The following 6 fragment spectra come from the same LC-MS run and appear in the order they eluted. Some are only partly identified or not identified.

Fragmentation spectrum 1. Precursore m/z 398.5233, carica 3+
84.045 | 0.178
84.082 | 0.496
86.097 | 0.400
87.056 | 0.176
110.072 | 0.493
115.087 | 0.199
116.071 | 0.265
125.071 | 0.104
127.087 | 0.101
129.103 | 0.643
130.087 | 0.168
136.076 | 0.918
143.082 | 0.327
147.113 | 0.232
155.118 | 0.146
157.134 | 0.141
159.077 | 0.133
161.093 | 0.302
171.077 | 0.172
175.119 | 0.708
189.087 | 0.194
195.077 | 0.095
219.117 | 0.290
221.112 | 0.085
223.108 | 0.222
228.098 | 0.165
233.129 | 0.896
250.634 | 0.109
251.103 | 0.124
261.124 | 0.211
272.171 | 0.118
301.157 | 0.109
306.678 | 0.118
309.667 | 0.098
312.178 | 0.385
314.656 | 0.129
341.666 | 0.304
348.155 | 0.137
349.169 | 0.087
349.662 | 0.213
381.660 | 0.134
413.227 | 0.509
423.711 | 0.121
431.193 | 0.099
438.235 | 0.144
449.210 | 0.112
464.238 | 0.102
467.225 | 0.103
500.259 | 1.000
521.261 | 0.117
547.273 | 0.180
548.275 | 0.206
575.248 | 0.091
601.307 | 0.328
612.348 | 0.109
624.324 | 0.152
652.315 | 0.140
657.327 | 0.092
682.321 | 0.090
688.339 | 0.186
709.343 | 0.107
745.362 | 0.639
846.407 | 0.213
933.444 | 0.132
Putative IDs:
- PYSTGSTSTHR 99%
Calculated mass: 1192.5473 Da
Precursor mass error: +0.7 ppm
Bonds covered: 9 of 10
Order not shown by the fragments: P1-Y2
Fragment assignments:
* 110.072 = imm(H)
* 136.076 = imm(Y)
* 159.077 = internal-TG
* 161.093 = internal-ST-CO
* 171.077 = internal-ST-H2O
* 175.119 = y(1)
* 189.087 = internal-ST
* 223.108 = internal-YS-CO
* 233.129 = a(2)
* 250.634 = y(4)++
* 251.103 = internal-YS
* 261.124 = b(2)
* 301.157 = y(5)++
* 312.178 = y(2)
* 348.155 = b(3)
* 413.227 = y(3)
* 423.711 = y(8)++
* 431.193 = b(4)-H2O
* 467.225 = y(9)++
* 500.259 = y(4)
* 575.248 = b(6)-H2O
* 601.307 = y(5)
* 688.339 = y(6)
* 745.362 = y(7)
* 846.407 = y(8)
* 933.444 = y(9)

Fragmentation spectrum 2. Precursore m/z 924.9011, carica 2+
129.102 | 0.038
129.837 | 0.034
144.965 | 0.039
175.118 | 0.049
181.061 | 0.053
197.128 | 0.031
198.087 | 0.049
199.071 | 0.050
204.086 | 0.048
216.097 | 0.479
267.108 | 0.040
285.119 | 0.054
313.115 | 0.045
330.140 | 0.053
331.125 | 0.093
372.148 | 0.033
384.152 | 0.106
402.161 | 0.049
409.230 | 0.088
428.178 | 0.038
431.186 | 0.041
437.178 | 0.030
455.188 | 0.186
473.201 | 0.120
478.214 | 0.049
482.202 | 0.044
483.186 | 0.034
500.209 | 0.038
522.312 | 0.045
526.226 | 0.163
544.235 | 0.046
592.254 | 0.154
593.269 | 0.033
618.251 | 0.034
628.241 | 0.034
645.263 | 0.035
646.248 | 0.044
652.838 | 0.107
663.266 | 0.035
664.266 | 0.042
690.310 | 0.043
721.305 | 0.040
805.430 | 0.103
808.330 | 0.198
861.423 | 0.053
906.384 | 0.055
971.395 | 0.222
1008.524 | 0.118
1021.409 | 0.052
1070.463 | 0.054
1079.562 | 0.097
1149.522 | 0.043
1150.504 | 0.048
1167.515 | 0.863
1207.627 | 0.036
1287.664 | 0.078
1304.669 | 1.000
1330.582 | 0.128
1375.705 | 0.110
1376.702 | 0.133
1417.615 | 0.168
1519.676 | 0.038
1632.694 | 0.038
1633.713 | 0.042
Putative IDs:
- SQNTSYPVYSENTDDK selected as M+1 99%
Calculated mass: 1846.7857 Da
Bonds covered: 11 of 15
Order not shown by the fragments: S1-Q2, T13-K16
Fragment assignments:
* 129.102 = y(1)-H2O
* 197.128 = internal-PV
* 198.087 = b(2)-H2O
* 199.071 = b(2)-NH3
* 216.097 = b(2)
* 313.115 = b(3)-NH3
* 330.140 = b(3)
* 331.125 = internal-SEN
* 431.186 = b(4)
* 478.214 = y(4)
* 500.209 = b(5)-H2O
* 592.254 = y(5)
* 663.266 = b(6)-H2O
* 664.266 = b(6)-H2O 13C
* 690.310 = internal-PVYSEN
* 721.305 = y(6)
* 808.330 = y(7)
* 971.395 = y(8)
* 1070.463 = y(9)
* 1167.515 = y(10)
* 1330.582 = y(11)
* 1417.615 = y(12)
* 1632.694 = y(14)

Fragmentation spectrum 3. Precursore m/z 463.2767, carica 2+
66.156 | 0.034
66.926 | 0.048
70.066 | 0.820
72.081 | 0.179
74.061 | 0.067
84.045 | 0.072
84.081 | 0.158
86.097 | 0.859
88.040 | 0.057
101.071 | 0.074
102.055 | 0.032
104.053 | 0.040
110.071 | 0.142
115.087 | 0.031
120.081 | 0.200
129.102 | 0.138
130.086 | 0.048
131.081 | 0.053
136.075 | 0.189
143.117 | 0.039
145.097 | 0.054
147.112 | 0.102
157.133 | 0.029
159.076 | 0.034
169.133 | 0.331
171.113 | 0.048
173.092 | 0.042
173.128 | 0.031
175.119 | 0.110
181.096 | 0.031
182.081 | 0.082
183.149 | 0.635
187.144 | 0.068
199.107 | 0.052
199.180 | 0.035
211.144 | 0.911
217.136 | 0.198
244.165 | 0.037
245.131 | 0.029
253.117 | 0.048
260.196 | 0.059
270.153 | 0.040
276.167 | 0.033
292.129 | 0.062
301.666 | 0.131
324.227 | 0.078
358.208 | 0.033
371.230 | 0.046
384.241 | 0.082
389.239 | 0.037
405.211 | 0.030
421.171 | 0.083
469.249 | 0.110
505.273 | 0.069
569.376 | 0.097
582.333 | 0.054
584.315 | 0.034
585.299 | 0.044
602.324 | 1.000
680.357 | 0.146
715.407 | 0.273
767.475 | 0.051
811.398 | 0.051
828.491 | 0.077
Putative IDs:
- PLLPSAATR 99%
Calculated mass: 924.5393 Da
Precursor mass error: -0.5 ppm
Bonds covered: 6 of 8
Order not shown by the fragments: S5-A7
Fragment assignments:
* 70.066 = imm(P)
* 74.061 = imm(T)
* 86.097 = imm(L/I)
* 131.081 = internal-SA-CO
* 145.097 = internal-AT-CO
* 159.076 = internal-SA
* 173.092 = internal-AT
* 175.119 = y(1)
* 183.149 = a(2)
* 211.144 = b(2)
* 276.167 = y(2)
* 301.666 = y(6)++
* 324.227 = b(3)
* 358.208 = y(7)++
* 505.273 = y(5)
* 584.315 = y(6)-H2O
* 585.299 = y(6)-NH3
* 602.324 = y(6)
* 715.407 = y(7)
* 828.491 = y(8)

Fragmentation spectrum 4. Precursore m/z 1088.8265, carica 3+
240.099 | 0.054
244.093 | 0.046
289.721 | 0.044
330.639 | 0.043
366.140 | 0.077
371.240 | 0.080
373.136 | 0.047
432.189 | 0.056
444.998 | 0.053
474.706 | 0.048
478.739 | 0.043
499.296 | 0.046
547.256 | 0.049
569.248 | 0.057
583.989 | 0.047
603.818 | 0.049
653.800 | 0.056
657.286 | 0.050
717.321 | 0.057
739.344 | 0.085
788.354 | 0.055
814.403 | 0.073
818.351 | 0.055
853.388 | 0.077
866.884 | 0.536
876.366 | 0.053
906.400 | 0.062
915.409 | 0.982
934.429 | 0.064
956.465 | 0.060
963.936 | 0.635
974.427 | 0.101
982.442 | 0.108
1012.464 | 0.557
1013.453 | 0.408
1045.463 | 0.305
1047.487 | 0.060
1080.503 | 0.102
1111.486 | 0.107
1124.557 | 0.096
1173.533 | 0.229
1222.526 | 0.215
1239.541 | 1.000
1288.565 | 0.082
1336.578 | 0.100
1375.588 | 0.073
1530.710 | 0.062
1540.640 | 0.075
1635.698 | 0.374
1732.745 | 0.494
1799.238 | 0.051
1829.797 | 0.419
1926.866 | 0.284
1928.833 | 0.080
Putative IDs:
- GHPNYGLNEEQPPPPPYSDQAC(cam)GEEQPVR selected as M+2 99%
Calculated mass: 3261.4422 Da
Bonds covered: 18 of 28
Order not shown by the fragments: G1-Y5, G6-L7, P16-Y17, G23-E25, P27-R29
Fragment assignments:
* 244.093 = internal-NE
* 371.240 = y(3)
* 373.136 = internal-NEE
* 432.189 = internal-PNYG
* 499.296 = y(4)
* 569.248 = b(5)
* 657.286 = internal-PPPYSD
* 717.321 = b(13)++
* 739.344 = b(7)
* 814.403 = y(7)
* 818.351 = y(14)++
* 853.388 = b(8)
* 866.884 = y(15)++
* 906.400 = y(16)-H2O++
* 915.409 = y(16)++
* 963.936 = y(17)++
* 974.427 = y(8)
* 982.442 = b(9)
* 1012.464 = y(18)++
* 1045.463 = y(9)
* 1111.486 = b(10)
* 1173.533 = y(10)
* 1222.526 = b(11)-NH3
* 1239.541 = b(11)
* 1288.565 = y(11)
* 1336.578 = b(12)
* 1375.588 = y(12)
* 1530.710 = b(14)
* 1635.698 = y(14)
* 1732.745 = y(15)
* 1829.797 = y(16)
* 1926.866 = y(17)

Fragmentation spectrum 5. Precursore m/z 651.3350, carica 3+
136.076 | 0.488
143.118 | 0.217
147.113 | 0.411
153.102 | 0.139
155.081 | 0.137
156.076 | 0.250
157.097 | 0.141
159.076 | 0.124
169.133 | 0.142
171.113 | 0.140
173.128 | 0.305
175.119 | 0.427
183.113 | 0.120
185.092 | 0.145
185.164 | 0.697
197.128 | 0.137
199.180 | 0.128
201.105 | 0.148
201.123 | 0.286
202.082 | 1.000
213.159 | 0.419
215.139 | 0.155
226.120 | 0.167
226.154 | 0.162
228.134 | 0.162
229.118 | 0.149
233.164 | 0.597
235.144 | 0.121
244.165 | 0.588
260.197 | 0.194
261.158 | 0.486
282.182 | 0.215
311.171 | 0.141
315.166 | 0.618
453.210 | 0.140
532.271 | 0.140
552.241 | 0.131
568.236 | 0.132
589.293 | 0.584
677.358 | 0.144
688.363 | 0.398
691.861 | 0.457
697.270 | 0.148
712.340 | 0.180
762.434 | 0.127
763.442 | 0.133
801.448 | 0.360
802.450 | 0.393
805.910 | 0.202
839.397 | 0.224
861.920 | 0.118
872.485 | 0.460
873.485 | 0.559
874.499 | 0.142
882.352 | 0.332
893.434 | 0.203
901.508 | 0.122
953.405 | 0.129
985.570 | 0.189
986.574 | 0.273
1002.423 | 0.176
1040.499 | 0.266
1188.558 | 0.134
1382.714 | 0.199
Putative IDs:
- VLEPMPSTAEISTSGAVLK + a sodium ion in place of a proton (+21.982 Da) (site open) 40%
Fragment assignments:
* 147.113 = y(1)
* 185.164 = a(2)
* 213.159 = b(2)
* 228.134 = internal-GAV
* 244.165 = y(5)++
* 260.197 = y(2)
* 315.166 = internal-SGAV
* 691.861 = y(14)++
* 762.434 = y(8)
* 805.910 = y(16)++
* 861.920 = y(17)-NH3++
* 1382.714 = y(14)

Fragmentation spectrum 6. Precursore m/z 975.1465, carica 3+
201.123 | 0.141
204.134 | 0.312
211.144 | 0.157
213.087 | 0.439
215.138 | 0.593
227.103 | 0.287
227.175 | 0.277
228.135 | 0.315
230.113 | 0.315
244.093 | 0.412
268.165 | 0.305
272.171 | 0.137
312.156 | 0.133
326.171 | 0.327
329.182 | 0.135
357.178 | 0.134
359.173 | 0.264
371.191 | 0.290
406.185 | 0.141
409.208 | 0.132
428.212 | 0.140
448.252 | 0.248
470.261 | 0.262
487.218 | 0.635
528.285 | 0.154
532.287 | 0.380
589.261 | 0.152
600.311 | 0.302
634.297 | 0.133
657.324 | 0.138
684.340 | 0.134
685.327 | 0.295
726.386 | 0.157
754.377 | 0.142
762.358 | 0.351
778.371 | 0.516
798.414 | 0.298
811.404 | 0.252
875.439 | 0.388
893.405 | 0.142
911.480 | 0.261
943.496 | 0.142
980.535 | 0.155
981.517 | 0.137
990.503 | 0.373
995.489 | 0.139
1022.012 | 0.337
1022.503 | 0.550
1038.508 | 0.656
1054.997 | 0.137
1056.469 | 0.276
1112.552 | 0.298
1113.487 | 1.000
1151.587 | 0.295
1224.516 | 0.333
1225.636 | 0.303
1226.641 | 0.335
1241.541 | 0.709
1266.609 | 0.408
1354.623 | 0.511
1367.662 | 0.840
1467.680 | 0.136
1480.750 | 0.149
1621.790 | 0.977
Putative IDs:
- ETLNMLLPEIM(ox)PGLIQGYDNSESSVR selected as M+1 90%
Calculated mass: 2921.4151 Da
Bonds covered: 9 of 25
Order not shown by the fragments: E1-M5, L6-M11, P12-L14, N20-E22, S23-R26
Fragment assignments:
* 213.087 = b(2)-H2O
* 268.165 = internal-PGL
* 326.171 = b(3)-H2O
* 329.182 = internal-TLN
* 359.173 = internal-LNM
* 448.252 = y(4)
* 589.261 = b(5)
* 684.340 = b(6)-H2O
* 685.327 = b(6)-NH3
* 778.371 = y(7)
* 798.414 = b(7)-NH3
* 811.404 = y(15)++
* 893.405 = y(8)
* 1056.469 = y(9)
* 1113.487 = y(10)
* 1224.516 = y(11)-NH3
* 1241.541 = y(11)
* 1354.623 = y(12)
* 1621.790 = y(15)

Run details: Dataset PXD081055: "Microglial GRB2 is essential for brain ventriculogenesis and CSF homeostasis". The specimen is from Mus musculus. Whole brain lysed in RIPA, reduced, alkylated, chloroform/methanol precipitated, LysC/trypsin digested, C18 desalted; nanoLC (nanoACQUITY C18, 180 min gradient) on Q Exactive Plus, data-dependent top-20 HCD, label-free quantification. Recorded for this sample: material: whole brain; genotype: wild type (Grb2 fl/fl control). The digesting enzyme was trypsin. Instrument: Q Exactive Plus; fragmentation: HCD.